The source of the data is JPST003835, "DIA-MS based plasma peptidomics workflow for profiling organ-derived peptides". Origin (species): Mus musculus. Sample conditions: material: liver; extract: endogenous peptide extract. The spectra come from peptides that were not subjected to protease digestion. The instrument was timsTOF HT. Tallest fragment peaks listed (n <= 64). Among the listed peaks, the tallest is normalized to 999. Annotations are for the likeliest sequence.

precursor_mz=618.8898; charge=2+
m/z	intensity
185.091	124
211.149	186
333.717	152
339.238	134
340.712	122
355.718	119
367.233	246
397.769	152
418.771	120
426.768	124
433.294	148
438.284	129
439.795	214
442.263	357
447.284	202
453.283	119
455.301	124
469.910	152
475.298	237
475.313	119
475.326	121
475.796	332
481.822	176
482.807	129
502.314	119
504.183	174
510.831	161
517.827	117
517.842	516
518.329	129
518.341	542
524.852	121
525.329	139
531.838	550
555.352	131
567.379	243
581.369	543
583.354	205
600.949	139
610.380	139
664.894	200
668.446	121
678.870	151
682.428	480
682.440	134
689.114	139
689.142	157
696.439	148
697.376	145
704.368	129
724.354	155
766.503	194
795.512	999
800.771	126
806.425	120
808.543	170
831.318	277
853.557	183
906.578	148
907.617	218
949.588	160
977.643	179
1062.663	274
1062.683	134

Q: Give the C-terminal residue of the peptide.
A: Glycine, written G.

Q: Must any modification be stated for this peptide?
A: Yes, record acetylation on the N-terminus.

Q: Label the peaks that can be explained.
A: y5 (442.263) | y6 (555.352) | y9 (853.557) | b2 (185.091) | b6 (583.354) | b7 (682.428) | b8 (795.512) | b9^2 (426.768) | b10 (949.588) | b10^2 (475.298) | b11 (1062.663) | b11^2 (531.838) | b12^2 (581.369) | y4-H2O (367.233) | y9-NH3^2 (418.771) | y10-NH3^2 (482.807) | y11-NH3^2 (518.329) | precursor-NH3^2 (610.380)

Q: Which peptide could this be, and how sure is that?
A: (ac)-AAAKKAVLGPLVG
Confidence: almost certain